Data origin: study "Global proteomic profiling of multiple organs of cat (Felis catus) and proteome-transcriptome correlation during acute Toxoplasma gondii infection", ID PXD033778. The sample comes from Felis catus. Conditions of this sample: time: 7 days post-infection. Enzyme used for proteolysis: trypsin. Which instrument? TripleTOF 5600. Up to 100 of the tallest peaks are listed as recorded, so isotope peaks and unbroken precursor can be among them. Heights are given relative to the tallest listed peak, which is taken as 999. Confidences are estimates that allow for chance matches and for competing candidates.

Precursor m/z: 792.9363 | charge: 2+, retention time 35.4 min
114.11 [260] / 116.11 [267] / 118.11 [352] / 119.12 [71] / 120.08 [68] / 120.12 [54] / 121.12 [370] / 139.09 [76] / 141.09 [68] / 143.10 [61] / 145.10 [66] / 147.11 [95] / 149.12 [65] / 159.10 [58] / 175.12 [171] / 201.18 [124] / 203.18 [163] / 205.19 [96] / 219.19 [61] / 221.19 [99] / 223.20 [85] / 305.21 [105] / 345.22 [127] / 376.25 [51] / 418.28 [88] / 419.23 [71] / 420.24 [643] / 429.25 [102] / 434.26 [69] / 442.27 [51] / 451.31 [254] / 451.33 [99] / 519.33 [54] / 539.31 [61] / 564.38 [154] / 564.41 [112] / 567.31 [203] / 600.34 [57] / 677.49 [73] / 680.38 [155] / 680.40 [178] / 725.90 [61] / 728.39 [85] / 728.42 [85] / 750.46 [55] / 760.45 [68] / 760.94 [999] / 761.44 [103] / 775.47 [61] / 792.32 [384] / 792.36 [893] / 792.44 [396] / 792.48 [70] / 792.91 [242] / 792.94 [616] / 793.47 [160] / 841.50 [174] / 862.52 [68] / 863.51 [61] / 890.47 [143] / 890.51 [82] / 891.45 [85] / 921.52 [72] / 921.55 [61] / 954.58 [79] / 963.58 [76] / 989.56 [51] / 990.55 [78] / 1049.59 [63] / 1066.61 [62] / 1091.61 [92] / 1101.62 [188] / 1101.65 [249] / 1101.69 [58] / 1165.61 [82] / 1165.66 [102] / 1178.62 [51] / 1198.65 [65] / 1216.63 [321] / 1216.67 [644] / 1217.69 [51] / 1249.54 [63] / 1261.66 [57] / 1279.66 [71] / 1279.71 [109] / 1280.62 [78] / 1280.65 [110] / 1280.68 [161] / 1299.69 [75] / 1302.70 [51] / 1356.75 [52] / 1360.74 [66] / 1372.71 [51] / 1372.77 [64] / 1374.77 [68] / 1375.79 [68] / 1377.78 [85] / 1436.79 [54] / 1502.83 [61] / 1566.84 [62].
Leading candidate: (+304.21)-DFLLQQTM(+15.99)LR
Posterior probability: 99%
Other contenders: none
Modified residues: an iTRAQ 8-plex tag on the N-terminus and oxidation on M8
Chemical formula: C63[13C]7H117N18[15N]O20S
Source protein: Lactoylglutathione lyase (GLO1, A0ABI7ZTF7)
Position in protein: 29-38
Organism: Felis catus
Measured neutral mass: 1583.858 Da
Order not shown by the fragments: L4-Q5, T7-L9
Interpreted peaks:
m/z 114.11: tag reporter
m/z 116.11: tag reporter
m/z 118.11: tag reporter
m/z 119.12: tag reporter
m/z 121.12: tag reporter
m/z 175.12: y1
m/z 305.21: tag ion
m/z 420.24: b1
m/z 539.31: a2
m/z 567.31: b2
m/z 680.38: b3
m/z 760.94: p-CH4SO++
m/z 761.44: p-CH4SO++ isotope
m/z 775.47: b4-H2O
m/z 792.94: p++
m/z 841.50: y7-CH4SO
m/z 921.55: b5
m/z 954.58: y8-CH4SO
m/z 1049.59: b6
m/z 1165.66: y9
m/z 1279.66: b8-H2O
m/z 1280.65: b8-NH3